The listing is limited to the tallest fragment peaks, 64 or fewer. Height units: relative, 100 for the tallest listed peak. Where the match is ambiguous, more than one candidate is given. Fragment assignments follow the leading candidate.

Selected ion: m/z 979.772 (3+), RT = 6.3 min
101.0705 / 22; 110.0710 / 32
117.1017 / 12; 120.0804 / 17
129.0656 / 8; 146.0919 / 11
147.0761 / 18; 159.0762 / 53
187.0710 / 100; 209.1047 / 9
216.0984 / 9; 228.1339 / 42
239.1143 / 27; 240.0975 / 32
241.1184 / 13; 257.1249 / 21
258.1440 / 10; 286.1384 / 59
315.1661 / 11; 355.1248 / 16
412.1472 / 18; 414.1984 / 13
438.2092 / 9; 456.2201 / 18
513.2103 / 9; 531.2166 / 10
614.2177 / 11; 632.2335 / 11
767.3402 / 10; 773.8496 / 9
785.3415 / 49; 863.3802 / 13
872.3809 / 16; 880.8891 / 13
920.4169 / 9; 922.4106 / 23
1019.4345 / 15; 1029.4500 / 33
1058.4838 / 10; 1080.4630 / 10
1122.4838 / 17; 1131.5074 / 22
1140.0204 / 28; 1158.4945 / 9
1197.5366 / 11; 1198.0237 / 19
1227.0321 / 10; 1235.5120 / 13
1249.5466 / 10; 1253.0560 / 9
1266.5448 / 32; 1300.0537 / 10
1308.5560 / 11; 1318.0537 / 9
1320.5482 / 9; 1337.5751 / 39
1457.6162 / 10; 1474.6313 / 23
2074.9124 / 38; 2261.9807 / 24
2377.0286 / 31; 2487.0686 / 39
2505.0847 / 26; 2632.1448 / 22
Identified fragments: none
Ranked matches: none found

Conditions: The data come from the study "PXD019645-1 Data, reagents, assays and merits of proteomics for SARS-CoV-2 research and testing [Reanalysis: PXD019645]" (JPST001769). Digestion: trypsin. Instrument: Orbitrap Fusion Lumos.